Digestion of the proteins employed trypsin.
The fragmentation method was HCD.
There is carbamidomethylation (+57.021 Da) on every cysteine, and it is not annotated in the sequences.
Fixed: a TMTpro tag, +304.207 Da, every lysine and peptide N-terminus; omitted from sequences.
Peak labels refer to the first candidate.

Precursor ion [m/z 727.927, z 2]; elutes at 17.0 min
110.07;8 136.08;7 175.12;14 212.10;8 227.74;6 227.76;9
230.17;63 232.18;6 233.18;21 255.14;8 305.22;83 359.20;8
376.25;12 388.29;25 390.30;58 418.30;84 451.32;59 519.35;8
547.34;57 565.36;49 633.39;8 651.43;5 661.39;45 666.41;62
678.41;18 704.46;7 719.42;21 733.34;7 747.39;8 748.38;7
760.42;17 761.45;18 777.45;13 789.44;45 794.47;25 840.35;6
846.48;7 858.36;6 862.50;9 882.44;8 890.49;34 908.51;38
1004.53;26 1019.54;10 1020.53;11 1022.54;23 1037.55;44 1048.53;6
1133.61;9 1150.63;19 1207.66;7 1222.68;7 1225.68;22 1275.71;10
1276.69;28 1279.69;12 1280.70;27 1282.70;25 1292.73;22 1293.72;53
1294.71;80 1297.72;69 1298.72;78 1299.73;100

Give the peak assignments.
305.22 = whole tag; 390.30 = a1+; 418.30 = b1+; 451.32 = y1+; 519.35 = a2+; 547.34 = b2+; 565.36 = y2+; 633.39 = a3+; 661.39 = b3+; 666.41 = y3+; 719.42 = p-NH3++; 761.45 = a4+; 777.45 = y4-NH3+; 789.44 = b4+; 794.47 = y4+; 862.50 = a5+; 890.49 = b5+; 908.51 = y5+; 1004.53 = b6+; 1019.54 = y6-H2O+; 1020.53 = y6-NH3+; 1037.55 = y6+

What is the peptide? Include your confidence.
IENQTNK (high, 99%)

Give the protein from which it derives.
Activating transcription factor 7-interacting protein 1 (ATF7IP, Q6VMQ6), residues 932 to 938.

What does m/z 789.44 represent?
You are looking at b4+ at m/z 789.44, which corresponds to the first 4 residues (IENQ), charge 1+.